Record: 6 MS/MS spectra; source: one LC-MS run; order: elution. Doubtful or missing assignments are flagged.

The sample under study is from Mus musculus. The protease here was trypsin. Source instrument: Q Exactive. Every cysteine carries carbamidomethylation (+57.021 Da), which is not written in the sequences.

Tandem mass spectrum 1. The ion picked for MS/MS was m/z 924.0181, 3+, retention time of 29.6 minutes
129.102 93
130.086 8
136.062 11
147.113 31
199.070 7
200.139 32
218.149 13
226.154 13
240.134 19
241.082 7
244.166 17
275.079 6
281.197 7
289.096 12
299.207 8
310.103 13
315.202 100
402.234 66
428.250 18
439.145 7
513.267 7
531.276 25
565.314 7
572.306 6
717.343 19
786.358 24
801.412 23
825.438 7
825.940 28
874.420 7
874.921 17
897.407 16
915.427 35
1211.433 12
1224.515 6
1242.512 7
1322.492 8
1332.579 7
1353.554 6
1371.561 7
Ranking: {"AKVEGSTGANCQEES[+79.9663]EES[+79.9663]GEESPAK": "firm"}
Calculated monoisotopic mass: 2769.0362 Da; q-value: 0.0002; Protein: HIRA-interacting protein 3 (Hirip3, Q8BLH7); Stretches of unproven order: A1-K2, G5-S6, T7-A9, N10-E13, E14-S18, G19-E20
Annotation:
129.102 93 y1-H2O
130.086 8 y1-NH3
136.062 11 n/a
147.113 31 y1
199.070 7 n/a
200.139 32 b2
218.149 13 y2
226.154 13 n/a
240.134 19 n/a
241.082 7 n/a
244.166 17 n/a
275.079 6 int NC
281.197 7 b3-H2O
289.096 12 int CQ
299.207 8 b3
310.103 13 n/a
315.202 100 y3
402.234 66 y4
428.250 18 b4
439.145 7 n/a
513.267 7 y5-H2O
531.276 25 y5
565.314 7 n/a
572.306 6 b6
717.343 19 y7
786.358 24 y8-H3PO4
801.412 23 b9
825.438 7 n/a
825.940 28 n/a
874.420 7 n/a
874.921 17 n/a
897.407 16 n/a
915.427 35 n/a
1211.433 12 n/a
1224.515 6 n/a
1242.512 7 n/a
1322.492 8 n/a
1332.579 7 b13
1353.554 6 n/a
1371.561 7 n/a

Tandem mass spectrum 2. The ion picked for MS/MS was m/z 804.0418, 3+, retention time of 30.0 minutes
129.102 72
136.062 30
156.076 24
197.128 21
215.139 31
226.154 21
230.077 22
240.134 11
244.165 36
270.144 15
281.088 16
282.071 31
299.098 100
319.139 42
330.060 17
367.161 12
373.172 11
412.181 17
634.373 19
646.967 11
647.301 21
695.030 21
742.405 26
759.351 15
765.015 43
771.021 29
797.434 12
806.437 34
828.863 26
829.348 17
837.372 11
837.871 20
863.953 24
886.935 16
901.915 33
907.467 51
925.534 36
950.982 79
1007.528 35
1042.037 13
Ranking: {"NDS[+79.9663]LSSDQSESVRPPPPRPHK": "good"}
Calculated monoisotopic mass: 2409.1074 Da; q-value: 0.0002; Protein: Regulating synaptic membrane exocytosis protein 2 (Rims2, Q9EQZ7); Stretches of unproven order: N1-D2, S9-R13, P17-K21
Annotation:
129.102 72 y1-H2O
136.062 30 n/a
156.076 24 n/a
197.128 21 n/a
215.139 31 n/a
226.154 21 n/a
230.077 22 b2
240.134 11 n/a
244.165 36 n/a
270.144 15 n/a
281.088 16 int S[+79.9663]L
282.071 31 n/a
299.098 100 b3-H3PO4
319.139 42 n/a
330.060 17 n/a
367.161 12 n/a
373.172 11 n/a
412.181 17 b4-H3PO4
634.373 19 y5
646.967 11 n/a
647.301 21 n/a
695.030 21 n/a
742.405 26 y13++
759.351 15 n/a
765.015 43 n/a
771.021 29 n/a
797.434 12 y14-H2O++
806.437 34 y14++
828.863 26 n/a
829.348 17 n/a
837.372 11 n/a
837.871 20 n/a
863.953 24 y15++
886.935 16 n/a
901.915 33 n/a
907.467 51 y16++
925.534 36 y8
950.982 79 y17++
1007.528 35 y18++
1042.037 13 y19-H3PO4++

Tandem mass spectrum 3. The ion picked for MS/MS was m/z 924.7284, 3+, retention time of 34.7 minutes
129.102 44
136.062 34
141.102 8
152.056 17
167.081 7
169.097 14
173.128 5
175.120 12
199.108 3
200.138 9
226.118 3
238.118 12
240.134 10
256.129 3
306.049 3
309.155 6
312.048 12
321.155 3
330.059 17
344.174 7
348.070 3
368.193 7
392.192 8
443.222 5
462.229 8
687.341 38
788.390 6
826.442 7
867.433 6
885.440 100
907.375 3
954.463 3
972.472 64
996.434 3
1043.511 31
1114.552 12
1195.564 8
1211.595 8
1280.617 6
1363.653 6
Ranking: {"AKPAAQS[+79.9663]EEETATS[+79.9663]PAASPTPQSAER": "tentative", "AKPAAQSEEET[+79.9663]ATS[+79.9663]PAASPTPQSAER": "speculative", "AKPAAQSEEETAT[+79.9663]S[+79.9663]PAASPTPQSAER": "speculative"}
Protein: Eukaryotic translation initiation factor 3 subunit B (Eif3b, Q8JZQ9)
Annotation for the first candidate:
129.102 44 n/a
136.062 34 n/a
141.102 8 int PA-CO
152.056 17 n/a
167.081 7 n/a
169.097 14 int PA
173.128 5 n/a
175.120 12 y1
199.108 3 int PT
200.138 9 b2
226.118 3 int PQ
238.118 12 int ASP-H2O
240.134 10 int PAA
256.129 3 int ASP
306.049 3 n/a
309.155 6 n/a
312.048 12 n/a
321.155 3 n/a
330.059 17 n/a
344.174 7 y6++
348.070 3 n/a
368.193 7 int PAAQ
392.192 8 n/a
443.222 5 y8++
462.229 8 y4
687.341 38 y6
788.390 6 y7
826.442 7 n/a
867.433 6 y8-H2O
885.440 100 y8
907.375 3 n/a
954.463 3 y9-H2O
972.472 64 y9
996.434 3 n/a
1043.511 31 y10
1114.552 12 y11
1195.564 8 b12-H3PO4
1211.595 8 y12
1280.617 6 y13-H3PO4
1363.653 6 n/a

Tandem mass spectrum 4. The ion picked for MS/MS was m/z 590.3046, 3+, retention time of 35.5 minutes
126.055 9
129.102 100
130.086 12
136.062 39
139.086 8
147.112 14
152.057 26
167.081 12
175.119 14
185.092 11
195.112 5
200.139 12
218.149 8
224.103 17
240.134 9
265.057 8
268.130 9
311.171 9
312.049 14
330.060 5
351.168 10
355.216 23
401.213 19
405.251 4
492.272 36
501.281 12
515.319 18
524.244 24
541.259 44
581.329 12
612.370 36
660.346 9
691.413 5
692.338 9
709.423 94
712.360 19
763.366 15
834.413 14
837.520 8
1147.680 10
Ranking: {"S[+79.9663]PTGAQPAAAKPPPLSAK": "firm"}
Calculated monoisotopic mass: 1767.8921 Da; Protein: Interferon regulatory factor 2-binding protein 2 (Irf2bp2, E9Q1P8); Stretches of unproven order: S1-P2, T3-Q6, P7-A10, P14-S16
Annotation:
126.055 9 n/a
129.102 100 y1-H2O
130.086 12 y1-NH3
136.062 39 n/a
139.086 8 n/a
147.112 14 y1
152.057 26 n/a
167.081 12 b2-H3PO4
175.119 14 n/a
185.092 11 n/a
195.112 5 int PP
200.139 12 y2-H2O
218.149 8 y2
224.103 17 n/a
240.134 9 int PAA
265.057 8 b2
268.130 9 b3-H3PO4
311.171 9 int PAAA
312.049 14 n/a
330.060 5 n/a
351.168 10 n/a
355.216 23 y7++
401.213 19 n/a
405.251 4 int PPPL
492.272 36 n/a
501.281 12 n/a
515.319 18 y5
524.244 24 b6-H3PO4
541.259 44 n/a
581.329 12 n/a
612.370 36 y6
660.346 9 n/a
691.413 5 y7-H2O
692.338 9 b8-H3PO4
709.423 94 y7
712.360 19 n/a
763.366 15 b9-H3PO4
834.413 14 b10-H3PO4
837.520 8 y8
1147.680 10 y12

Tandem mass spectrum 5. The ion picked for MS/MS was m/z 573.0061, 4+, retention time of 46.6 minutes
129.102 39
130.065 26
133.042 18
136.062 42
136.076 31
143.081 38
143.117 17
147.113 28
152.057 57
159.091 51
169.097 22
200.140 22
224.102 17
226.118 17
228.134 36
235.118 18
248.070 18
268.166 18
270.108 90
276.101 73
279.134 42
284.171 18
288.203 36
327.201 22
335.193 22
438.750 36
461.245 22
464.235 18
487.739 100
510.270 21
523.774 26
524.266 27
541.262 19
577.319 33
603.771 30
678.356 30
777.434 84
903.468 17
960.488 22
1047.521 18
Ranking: {"AAETPAVASCWSGPQVS[+79.9663]PEHK": "good"}
Calculated monoisotopic mass: 2287.9933 Da; Protein: Serine/arginine repetitive matrix protein 2 (Srrm2, Q8BTI8); Stretches of unproven order: E3-A6, V7-S17, P18-E19
Annotation:
129.102 39 y1-H2O
130.065 26 n/a
133.042 18 Imm-C(cam)
136.062 42 n/a
136.076 31 n/a
143.081 38 b2
143.117 17 n/a
147.113 28 y1
152.057 57 n/a
159.091 51 Imm-W
169.097 22 n/a
200.140 22 n/a
224.102 17 n/a
226.118 17 n/a
228.134 36 n/a
235.118 18 n/a
248.070 18 n/a
268.166 18 int PAV
270.108 90 n/a
276.101 73 n/a
279.134 42 n/a
284.171 18 y2
288.203 36 n/a
327.201 22 n/a
335.193 22 n/a
438.750 36 n/a
461.245 22 n/a
464.235 18 n/a
487.739 100 n/a
510.270 21 y4
523.774 26 n/a
524.266 27 y10-H3PO4++
541.262 19 b6
577.319 33 n/a
603.771 30 n/a
678.356 30 y6-H3PO4
777.434 84 n/a
903.468 17 y8-H3PO4
960.488 22 y9-H3PO4
1047.521 18 y10-H3PO4

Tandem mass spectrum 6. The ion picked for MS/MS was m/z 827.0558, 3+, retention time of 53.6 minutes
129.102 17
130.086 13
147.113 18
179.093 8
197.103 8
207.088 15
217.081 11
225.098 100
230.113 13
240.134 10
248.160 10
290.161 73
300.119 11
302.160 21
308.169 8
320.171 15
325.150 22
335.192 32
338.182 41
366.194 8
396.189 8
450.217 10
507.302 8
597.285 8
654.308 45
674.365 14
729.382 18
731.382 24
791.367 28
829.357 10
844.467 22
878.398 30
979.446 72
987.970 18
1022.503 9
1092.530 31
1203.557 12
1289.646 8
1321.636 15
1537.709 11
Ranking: {"HSLPS[+79.9663]GLGLSETQITSHGFDSTK": "firm"}
Calculated monoisotopic mass: 2478.1428 Da; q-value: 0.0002; Protein: Arfaptin-1 (Arfip1, G5E8V9); Stretches of unproven order: H1-S2, P4-G8, S10-E11, T12-Q13
Annotation:
129.102 17 y1-H2O
130.086 13 y1-NH3
147.113 18 y1
179.093 8 n/a
197.103 8 a2
207.088 15 b2-H2O
217.081 11 int SE
225.098 100 b2
230.113 13 int TQ
240.134 10 n/a
248.160 10 y2
290.161 73 n/a
300.119 11 n/a
302.160 21 n/a
308.169 8 n/a
320.171 15 b3-H2O
325.150 22 n/a
335.192 32 y3
338.182 41 b3
366.194 8 b8-H3PO4++
396.189 8 y7++
450.217 10 y4
507.302 8 n/a
597.285 8 y5
654.308 45 y6
674.365 14 b7-H3PO4
729.382 18 n/a
731.382 24 b8-H3PO4
791.367 28 y7
829.357 10 b8
844.467 22 b9-H3PO4
878.398 30 y8
979.446 72 y9
987.970 18 n/a
1022.503 9 y20-H3PO4++
1092.530 31 y10
1203.557 12 y11-NH3
1289.646 8 b13-H3PO4
1321.636 15 y12
1537.709 11 y14